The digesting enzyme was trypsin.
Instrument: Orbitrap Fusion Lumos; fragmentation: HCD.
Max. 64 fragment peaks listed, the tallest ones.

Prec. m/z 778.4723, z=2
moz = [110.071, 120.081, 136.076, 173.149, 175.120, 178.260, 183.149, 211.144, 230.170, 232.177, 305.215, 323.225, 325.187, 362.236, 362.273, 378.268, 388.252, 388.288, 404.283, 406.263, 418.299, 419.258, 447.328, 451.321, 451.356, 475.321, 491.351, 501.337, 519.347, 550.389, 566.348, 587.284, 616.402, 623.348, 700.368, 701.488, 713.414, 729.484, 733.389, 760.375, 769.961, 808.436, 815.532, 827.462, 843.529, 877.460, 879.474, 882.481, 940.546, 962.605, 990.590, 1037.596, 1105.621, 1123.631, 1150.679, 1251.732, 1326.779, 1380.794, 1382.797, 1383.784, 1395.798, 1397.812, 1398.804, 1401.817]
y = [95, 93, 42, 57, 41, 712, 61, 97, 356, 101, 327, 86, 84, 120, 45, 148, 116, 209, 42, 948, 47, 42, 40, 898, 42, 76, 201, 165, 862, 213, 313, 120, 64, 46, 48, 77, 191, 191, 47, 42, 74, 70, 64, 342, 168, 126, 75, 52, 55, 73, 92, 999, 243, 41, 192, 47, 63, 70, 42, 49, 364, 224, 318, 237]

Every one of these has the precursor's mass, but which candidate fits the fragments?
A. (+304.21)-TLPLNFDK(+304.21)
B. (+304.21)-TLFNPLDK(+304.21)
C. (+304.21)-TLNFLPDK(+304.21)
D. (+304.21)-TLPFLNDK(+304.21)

A, that is, (+304.21)-TLPLNFDK(+304.21). Per candidate, the matched b and y ions number 14 for A, 8 for B, 8 for C and 10 for D.

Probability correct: 99%
Peak annotations: imm(F) 120.081 | LP-CO internal 183.149 | LP internal 211.144 | cleaved tag 305.215 | PLN internal 325.187 | a1 378.268 | b1 406.263 | y1 451.321 | a2 491.351 | b2-H2O 501.337 | b2 519.347 | y2 566.348 | PLNFD internal 587.284 | b3 616.402 | a4 701.488 | y3 713.414 | b4 729.484 | p-NH3(2+) 769.961 | a5 815.532 | y4 827.462 | b5 843.529 | y5 940.546 | a6 962.605 | b6 990.590 | y6 1037.596 | b7 1105.621 | y7 1150.679